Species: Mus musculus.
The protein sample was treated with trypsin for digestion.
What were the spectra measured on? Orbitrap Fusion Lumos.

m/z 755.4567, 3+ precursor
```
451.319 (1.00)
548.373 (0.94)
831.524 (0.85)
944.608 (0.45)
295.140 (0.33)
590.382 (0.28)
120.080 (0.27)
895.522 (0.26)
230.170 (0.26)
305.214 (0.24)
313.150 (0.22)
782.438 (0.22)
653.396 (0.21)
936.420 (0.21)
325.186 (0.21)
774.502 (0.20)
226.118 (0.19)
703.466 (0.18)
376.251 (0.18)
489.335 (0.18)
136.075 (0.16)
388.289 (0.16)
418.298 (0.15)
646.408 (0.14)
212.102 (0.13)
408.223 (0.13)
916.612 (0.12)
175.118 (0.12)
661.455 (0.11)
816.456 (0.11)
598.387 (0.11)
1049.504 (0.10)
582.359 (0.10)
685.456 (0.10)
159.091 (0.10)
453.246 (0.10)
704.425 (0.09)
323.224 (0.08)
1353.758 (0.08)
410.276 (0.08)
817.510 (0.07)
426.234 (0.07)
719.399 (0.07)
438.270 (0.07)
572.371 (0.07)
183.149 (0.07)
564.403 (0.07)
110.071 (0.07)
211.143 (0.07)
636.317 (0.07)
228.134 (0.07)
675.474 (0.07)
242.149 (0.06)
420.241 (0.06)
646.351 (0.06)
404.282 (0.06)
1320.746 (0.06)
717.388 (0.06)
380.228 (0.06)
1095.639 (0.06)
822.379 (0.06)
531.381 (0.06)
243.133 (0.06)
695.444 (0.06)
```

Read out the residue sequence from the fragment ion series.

A neutral mass of 2263.348 Da follows from the precursor at m/z 755.4567 with charge 3+.

y-ion ladder, read starting at the C-terminus, from H2O plus a proton (19.018):
y1 451.319: +432.301 = K(+304.21)
y3 653.396: +202.077 = possibly A + M, or D + S, or T + T (order not shown)
y4 782.438: +129.042 = E
y5 895.522: +113.084 = L/I
y7 1095.639: +200.117 = possibly L/I + S, or T + V (order not shown)
y9 1320.746: +225.107 = possibly P + Q (order not shown)
Final y -> MH+: 943.61 = a stretch that the mass alone does not identify

b ions read from the N-terminal end; the starting point is a proton (1.007):
b1 376.251: +375.244 = A with the terminal +304.21
b2 489.335: +113.084 = L/I
b3 590.382: +101.047 = T
b4 703.466: +113.084 = L/I
b5 774.502: +71.036 = A
b6 831.524: +57.022 = G
b7 944.608: +113.084 = L/I

What the steps support is [+304.2071]-ALTLAGL<225.107><200.117>LE<202.077>K[+304.2071]; they leave the rest open. Mass does not tell L from I, so L stands for either.

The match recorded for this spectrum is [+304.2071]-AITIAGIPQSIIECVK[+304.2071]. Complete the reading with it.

225.107 = PQ (calculated 225.111)
200.117 = SI (calculated 200.116)
202.077 = CV (calculated 202.078)
The peptide's calculated mass is 2263.347 Da.

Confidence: confident
Ion assignments:
451.319 → y1
653.396 → y3
782.438 → y4
895.522 → y5
1095.639 → y7
1320.746 → y9
376.251 → b1
489.335 → b2
590.382 → b3
703.466 → b4
774.502 → b5
831.524 → b6
944.608 → b7
572.371 → b3-H2O
685.456 → b4-H2O
675.474 → a4
916.612 → a7
183.149 → int(IP-CO)
211.143 → int(IP)
226.118 → int(PQ)
242.149 → int(IAG)
243.133 → int(IE)
295.140 → int(PQS-H2O)
313.150 → int(PQS)
426.234 → int(IPQS)
305.214 → tag ion